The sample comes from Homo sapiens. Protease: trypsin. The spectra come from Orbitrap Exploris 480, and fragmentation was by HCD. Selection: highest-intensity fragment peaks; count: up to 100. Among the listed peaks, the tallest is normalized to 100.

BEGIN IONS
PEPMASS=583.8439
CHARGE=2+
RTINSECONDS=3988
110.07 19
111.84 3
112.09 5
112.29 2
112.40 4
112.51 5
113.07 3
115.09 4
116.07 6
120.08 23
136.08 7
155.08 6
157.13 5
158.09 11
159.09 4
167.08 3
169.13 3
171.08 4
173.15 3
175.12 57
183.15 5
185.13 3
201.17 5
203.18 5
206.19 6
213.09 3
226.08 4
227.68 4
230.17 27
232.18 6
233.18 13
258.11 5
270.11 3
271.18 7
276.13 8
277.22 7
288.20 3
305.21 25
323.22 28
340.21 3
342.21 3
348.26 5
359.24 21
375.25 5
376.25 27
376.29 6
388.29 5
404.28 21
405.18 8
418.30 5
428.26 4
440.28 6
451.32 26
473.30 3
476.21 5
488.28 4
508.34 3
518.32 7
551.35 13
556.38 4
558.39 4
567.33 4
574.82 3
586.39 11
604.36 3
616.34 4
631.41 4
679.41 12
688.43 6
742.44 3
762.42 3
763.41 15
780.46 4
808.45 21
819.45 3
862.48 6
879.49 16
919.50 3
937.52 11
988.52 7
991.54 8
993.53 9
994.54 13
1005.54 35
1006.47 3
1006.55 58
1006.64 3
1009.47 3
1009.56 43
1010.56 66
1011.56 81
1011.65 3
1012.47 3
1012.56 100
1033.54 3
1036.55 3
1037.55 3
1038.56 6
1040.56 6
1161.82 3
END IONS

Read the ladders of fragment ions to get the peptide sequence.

Given a precursor m/z of 583.8439 and a charge of 2+, the neutral mass equals 1165.673 Da.

The y series is read from the C-terminus and starts from water plus a proton (19.018):
y1 175.12: +156.10 = R
y2 288.20: +113.08 = L/I
y3 359.24: +71.04 = A
y4 488.28: +129.04 = E
y5 616.34: +128.06 = Q
y6 763.41: +147.07 = F
How far from the last y ion to MH+? 403.27 = V with the terminal +304.21

Start at 1.007 (a proton) and follow the b series from the N-terminus:
b1 404.28: +403.27 = V with the terminal +304.21
b2 551.35: +147.07 = F
b3 679.41: +128.06 = Q
b4 808.45: +129.04 = E
b5 879.49: +71.04 = A
End of the b ladder to MH+ - H2O: 269.18 = tentatively L/I + R, order unknown

The peptide that matches is [+304.2071]-VFQEALR, with a calculated mass of 1165.678 Da. Caveat: nothing in these steps tells L from I.

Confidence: 99%
Peak annotations: 112.09 (immonium R-NH3), 120.08 (immonium F), 158.09 (y1-NH3), 175.12 (y1), 271.18 (y2-NH3), 288.20 (y2), 305.21 (intact tag), 342.21 (y3-NH3), 359.24 (y3), 376.29 (a1), 404.28 (b1), 405.18 (int. FQE), 476.21 (int. FQEA), 488.28 (y4), 551.35 (b2), 616.34 (y5), 679.41 (b3), 763.41 (y6), 780.46 (a4), 808.45 (b4), 879.49 (b5)